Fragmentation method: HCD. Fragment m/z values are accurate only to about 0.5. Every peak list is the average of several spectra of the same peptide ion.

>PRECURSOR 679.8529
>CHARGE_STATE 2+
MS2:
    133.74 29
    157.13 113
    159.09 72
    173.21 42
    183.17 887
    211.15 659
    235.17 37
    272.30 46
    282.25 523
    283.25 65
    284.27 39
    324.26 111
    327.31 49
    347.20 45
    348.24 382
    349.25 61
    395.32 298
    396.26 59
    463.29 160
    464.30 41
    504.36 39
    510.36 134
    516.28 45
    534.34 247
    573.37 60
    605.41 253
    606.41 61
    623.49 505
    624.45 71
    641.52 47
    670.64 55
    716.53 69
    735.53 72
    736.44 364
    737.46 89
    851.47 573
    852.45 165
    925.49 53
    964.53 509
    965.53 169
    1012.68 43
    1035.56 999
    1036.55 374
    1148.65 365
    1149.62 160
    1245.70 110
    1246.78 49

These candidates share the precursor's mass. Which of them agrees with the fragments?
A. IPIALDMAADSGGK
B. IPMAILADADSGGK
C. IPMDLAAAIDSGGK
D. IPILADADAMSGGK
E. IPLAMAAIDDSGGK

Answer: A
Count the b and y ions that match: 14 for A, 7 for B, 9 for C, 9 for D and 10 for E.

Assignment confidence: almost certain, 99%
Assignments: 1035.56: y11; 183.17: a2; 211.15: b2; 851.47: y9; 964.53: y10; 623.49: b6; 348.24: y4; 1036.55: y11 isotope; 1148.65: y12; 736.44: y8; 395.32: b4; 605.41: y7 or b6-H2O; 534.34: y6; 965.53: y10 isotope; 852.45: y9 isotope; 1149.62: y12 isotope; 463.29: y5; 324.26: b3; 1245.70: y13; 737.46: y8 isotope; 624.45: b6 isotope; 396.26: b4 isotope; 1246.78: y13 isotope; 516.28: y6-H2O; 464.30: y5 isotope